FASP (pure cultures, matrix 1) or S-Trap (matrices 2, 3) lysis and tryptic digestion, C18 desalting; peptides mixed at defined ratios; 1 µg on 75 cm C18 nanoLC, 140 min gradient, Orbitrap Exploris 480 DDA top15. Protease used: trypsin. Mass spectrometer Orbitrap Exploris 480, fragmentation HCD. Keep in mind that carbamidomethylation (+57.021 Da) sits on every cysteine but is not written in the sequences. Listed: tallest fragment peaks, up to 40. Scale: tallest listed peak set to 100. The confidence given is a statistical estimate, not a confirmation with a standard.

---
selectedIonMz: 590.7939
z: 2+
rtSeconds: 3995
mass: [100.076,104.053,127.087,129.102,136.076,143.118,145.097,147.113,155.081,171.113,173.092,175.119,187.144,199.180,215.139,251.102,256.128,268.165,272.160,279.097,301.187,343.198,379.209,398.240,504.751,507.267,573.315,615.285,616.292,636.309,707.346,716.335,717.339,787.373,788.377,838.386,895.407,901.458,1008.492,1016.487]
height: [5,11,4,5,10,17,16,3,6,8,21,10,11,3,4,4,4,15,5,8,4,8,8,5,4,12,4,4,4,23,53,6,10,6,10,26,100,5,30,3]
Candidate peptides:
#1 ATLGMAEQGFR [99%]
Modifications: none; Formula: C50H81N15O16S; Explained intensity: 78%; Backbone bonds with an ion: 8 of 10; Residues whose order the peaks leave open: A1-T2, G9-F10
Marked peaks: 104.05 -> immonium M, 143.12 -> internal LG-CO, 145.10 -> a2+, 155.08 -> b2-H2O+, 171.11 -> internal LG, 173.09 -> b2+, 175.12 -> y1+, 187.14 -> internal TL-CO, 215.14 -> internal TL, 268.17 -> b3-H2O+, 272.16 -> internal TLG, 343.20 -> b4+, 379.21 -> y3+, 504.75 -> y9++, 507.27 -> y4+, 636.31 -> y5+, 707.35 -> y6+, 838.39 -> y7+, 895.41 -> y8+, 1008.49 -> y9+